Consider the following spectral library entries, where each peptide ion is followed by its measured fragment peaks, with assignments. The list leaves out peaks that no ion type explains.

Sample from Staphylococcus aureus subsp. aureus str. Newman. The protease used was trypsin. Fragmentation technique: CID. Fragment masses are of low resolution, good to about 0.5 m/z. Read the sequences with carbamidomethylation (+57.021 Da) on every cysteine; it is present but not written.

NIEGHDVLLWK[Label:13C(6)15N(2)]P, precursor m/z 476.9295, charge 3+
200.1 14 a2+
438.4 12 y3+
536.8 13 y9++
551.5 16 y4+
592.4 19 y10-H2O++
601.4 100 y10++
664.6 6 y5+
765.6 4 b7+
Match probability: 99%